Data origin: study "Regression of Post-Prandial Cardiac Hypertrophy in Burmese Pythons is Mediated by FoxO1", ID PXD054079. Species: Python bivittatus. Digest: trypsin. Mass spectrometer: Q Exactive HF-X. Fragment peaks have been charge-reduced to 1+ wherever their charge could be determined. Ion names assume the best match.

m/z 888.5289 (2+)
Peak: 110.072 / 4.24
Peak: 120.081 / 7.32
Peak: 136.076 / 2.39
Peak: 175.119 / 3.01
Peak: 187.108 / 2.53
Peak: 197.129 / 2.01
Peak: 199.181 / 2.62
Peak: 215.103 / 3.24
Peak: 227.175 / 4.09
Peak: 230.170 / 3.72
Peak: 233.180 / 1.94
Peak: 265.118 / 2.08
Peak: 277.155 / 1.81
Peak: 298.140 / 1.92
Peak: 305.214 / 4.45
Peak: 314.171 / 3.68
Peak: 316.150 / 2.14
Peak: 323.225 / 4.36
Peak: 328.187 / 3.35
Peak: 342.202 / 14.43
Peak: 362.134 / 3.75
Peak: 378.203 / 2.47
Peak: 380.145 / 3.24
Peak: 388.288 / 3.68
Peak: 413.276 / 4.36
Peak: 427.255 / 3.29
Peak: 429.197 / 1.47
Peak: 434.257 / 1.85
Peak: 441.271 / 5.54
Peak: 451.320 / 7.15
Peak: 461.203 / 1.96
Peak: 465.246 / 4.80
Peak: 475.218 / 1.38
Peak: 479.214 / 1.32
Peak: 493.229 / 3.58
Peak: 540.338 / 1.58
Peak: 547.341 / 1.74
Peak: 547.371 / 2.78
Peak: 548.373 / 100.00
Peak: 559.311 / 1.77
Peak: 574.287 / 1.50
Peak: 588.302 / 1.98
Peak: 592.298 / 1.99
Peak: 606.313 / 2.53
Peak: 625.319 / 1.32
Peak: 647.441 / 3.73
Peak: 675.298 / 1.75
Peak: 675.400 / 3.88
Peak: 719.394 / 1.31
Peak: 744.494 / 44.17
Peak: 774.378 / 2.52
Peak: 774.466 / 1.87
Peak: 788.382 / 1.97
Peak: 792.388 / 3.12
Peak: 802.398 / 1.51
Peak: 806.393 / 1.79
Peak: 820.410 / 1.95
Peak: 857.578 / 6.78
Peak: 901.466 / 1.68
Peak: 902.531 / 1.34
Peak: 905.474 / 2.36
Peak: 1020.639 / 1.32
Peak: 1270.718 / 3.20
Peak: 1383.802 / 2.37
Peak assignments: 451.320 y1 +K[+304.2071], 548.373 y2 +P, 647.441 y3 +V, 744.494 y4 +P, 857.578 y5 +I, 1020.639 y6 +Y, 227.175 b2 +LL, 342.202 b3 +D, 441.271 b4 +V, 540.338 b5 +V, 901.466 b8-H2O, 199.181 a2, 413.276 a4, 187.108 DV-CO internal, 197.129 PV internal, 215.103 DV internal, 265.118 TY internal, 277.155 YI internal, 298.140 VDT-H2O internal, 314.171 DVV internal, 316.150 VDT internal, 328.187 LDV internal, 362.134 DTY-H2O internal, 378.203 TYI internal, 380.145 DTY internal, 427.255 LDVV internal, 429.197 DVVD internal, 479.214 VDTY internal, 493.229 DTYI internal, 136.076 imm Y, 305.214 intact tag
First choice: LLDVVDTYIPVPK[+304.2071], probability 99%
Theoretical neutral mass: 1775.0405 Da | Precursor error: +1.5 ppm | Intensity explained: 74% | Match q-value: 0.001 | Protein match: Elongation factor Tu (TUFM, A0A9F2NV72) | Location: 247-259 | Taxon: Python bivittatus | Observed mass: 1775.043 Da | Residues whose order the peaks leave open: D6-T7